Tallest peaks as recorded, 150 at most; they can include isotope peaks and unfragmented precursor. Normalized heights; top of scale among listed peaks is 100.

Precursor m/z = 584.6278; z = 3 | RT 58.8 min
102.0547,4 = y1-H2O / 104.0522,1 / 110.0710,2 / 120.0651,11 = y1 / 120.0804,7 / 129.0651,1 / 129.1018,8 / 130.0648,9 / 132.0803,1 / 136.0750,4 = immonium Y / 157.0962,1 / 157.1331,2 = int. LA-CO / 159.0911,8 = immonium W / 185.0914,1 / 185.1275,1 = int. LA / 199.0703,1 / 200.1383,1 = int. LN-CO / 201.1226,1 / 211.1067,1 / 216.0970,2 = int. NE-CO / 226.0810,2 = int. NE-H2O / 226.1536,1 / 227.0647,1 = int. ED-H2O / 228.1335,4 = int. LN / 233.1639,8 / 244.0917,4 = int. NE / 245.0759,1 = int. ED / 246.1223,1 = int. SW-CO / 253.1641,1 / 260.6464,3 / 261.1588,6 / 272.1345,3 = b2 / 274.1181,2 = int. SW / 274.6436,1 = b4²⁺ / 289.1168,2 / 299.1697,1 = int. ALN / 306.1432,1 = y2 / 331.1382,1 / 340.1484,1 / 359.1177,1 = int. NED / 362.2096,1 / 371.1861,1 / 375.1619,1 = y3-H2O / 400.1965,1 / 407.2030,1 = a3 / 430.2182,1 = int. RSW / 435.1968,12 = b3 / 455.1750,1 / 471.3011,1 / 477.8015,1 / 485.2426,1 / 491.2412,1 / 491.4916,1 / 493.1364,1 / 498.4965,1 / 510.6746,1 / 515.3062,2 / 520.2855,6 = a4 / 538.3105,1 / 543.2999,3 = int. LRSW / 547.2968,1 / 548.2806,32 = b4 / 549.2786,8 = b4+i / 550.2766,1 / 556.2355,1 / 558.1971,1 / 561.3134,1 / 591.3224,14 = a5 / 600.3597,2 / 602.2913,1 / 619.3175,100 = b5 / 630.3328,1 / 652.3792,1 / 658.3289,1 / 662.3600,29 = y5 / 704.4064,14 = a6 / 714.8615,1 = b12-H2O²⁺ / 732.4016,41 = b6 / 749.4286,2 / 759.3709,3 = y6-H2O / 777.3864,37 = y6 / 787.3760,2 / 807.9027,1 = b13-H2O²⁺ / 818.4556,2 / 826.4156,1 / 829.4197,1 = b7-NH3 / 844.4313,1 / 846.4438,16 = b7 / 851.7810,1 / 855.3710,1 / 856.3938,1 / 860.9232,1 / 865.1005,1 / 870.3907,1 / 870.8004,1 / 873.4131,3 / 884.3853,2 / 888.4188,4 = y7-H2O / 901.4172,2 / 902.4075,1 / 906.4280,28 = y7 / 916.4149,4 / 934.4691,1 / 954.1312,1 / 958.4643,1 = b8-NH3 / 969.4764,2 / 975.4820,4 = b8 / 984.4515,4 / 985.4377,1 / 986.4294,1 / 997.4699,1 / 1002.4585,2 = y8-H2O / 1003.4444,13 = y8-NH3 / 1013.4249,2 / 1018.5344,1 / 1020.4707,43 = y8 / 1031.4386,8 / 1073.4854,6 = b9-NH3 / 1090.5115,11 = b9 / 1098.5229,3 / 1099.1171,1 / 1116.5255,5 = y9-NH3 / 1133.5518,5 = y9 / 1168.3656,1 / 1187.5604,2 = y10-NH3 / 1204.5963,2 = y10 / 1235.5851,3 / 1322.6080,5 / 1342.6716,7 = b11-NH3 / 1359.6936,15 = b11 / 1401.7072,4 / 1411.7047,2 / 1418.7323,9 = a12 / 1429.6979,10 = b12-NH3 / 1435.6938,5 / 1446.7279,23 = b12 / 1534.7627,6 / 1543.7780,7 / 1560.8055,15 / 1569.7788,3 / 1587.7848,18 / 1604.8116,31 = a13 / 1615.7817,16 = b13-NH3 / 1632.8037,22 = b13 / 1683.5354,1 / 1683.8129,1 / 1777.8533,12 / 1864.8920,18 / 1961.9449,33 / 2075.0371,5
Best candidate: RDYLALNEDLRSWT
Chance of being right: 0.50
Runners-up: RDYIALNEDLRSWT, 0.50
Mass alone cannot separate the I and L versions.

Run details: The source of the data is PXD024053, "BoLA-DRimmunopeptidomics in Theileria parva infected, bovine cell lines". The sample is from Bos taurus. These peptides were analyzed without prior protease digestion.